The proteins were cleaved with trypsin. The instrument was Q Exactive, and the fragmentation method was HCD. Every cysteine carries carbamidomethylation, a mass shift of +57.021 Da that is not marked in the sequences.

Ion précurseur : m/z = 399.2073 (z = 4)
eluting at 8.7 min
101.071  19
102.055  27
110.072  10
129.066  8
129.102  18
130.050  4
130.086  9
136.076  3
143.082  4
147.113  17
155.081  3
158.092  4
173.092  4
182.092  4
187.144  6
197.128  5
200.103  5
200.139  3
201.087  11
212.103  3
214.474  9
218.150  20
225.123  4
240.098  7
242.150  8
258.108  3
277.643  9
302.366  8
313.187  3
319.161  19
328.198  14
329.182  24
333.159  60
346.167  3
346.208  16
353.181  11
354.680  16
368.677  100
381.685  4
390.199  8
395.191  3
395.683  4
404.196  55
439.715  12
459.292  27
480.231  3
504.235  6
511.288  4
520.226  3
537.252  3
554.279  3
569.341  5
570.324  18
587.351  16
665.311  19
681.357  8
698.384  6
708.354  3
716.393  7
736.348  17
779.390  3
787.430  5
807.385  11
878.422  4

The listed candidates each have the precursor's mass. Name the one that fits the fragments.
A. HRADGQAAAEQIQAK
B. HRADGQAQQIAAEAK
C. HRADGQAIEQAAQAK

A - HRADGQAAAEQIQAK.

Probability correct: 99%
Fragment assignments: b(7)^2+ 368.68, b(6)^2+ 333.16, b(8)^2+ 404.20, y(4) 459.29, E immonium 102.06, y(3)-NH3 329.18, y(2) 218.15, Q immonium 101.07, b(6) 665.31, y(5)-NH3 570.32, y(1)-H2O 129.10, b(7) 736.35, y(1) 147.11, y(3) 346.21, y(5) 587.35, y(3)-H2O 328.20, b(9)^2+ 439.72, b(8) 807.39, internal-AE 201.09, H immonium 110.07, y(1)-NH3 130.09, internal-QI 242.15, y(6) 716.39, internal-EQ-H2O 240.10, y(6)-H2O 698.38, b(10)^2+ 504.24, y(7) 787.43, internal-QA 200.10, b(9) 878.42, internal-AA 143.08, internal-AE-CO 173.09, b(8)-NH3^2+ 395.68, b(5) 537.25, internal-IQA 313.19, y(2)-H2O 200.14, b(8)-H2O^2+ 395.19, internal-EQ 258.11, a(8) 779.39, b(5)-NH3 520.23, a(7) 708.35, b(4) 480.23